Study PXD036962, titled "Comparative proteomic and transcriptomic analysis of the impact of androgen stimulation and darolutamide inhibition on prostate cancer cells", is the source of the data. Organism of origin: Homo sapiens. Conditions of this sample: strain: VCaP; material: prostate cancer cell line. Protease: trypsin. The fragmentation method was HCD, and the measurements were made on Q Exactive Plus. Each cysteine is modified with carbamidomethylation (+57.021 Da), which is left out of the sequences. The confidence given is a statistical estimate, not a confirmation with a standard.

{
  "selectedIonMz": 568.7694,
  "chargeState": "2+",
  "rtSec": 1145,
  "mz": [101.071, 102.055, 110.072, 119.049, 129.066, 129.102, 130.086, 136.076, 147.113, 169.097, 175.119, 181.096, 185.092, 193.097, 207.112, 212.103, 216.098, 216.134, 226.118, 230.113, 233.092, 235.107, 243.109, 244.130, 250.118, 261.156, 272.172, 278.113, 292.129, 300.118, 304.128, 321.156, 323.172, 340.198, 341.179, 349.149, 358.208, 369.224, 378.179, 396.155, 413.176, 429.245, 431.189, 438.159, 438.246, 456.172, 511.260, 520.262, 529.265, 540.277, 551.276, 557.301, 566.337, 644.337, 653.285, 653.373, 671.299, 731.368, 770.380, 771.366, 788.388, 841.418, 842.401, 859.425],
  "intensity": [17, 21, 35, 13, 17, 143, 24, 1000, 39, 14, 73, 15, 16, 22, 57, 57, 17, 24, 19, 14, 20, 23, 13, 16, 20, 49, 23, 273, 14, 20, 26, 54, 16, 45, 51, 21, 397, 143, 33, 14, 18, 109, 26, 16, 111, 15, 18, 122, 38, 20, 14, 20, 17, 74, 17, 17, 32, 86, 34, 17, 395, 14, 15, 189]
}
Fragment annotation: y_1 (147.113) | y_2 (261.156) | y_3 (358.208) | y_4 (429.245) | y_5 (557.301) | y_6 (644.337) | y_7 (731.368) | y_8 (788.388) | y_9 (859.425) | b_3 (278.113) | b_4 (349.149) | y_1-H2O (129.102) | y_1-NH3 (130.086) | y_2-NH3 (244.130) | y_3-H2O (340.198) | y_3-NH3 (341.179) | y_5-NH3 (540.277) | y_8-H2O (770.380) | y_8-NH3 (771.366) | y_9-H2O (841.418) | y_9-NH3 (842.401) | a_3 (250.118) | a_4 (321.156) | int AG (129.066) | int AP (169.097) | int YA-CO (207.112) | int PN (212.103) | int SQ (216.098) | int YA (235.107) | int GYA (292.129) | imm(Q) (101.071) | imm(Y) (136.076)
Peptide: GGYAGSSQAPNK
Conf.: confident
Other contenders: none
Modifications: none
Chemical formula: C47H73N15O18
Monoisotopic mass: 1135.5258 Da
Mass error: -1.4 ppm
Intensity explained: 76%
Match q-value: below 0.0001
From protein: Ubiquitin-associated protein 2 (UBAP2, Q5T6F2)
Residues: 982-993
Taxon: Homo sapiens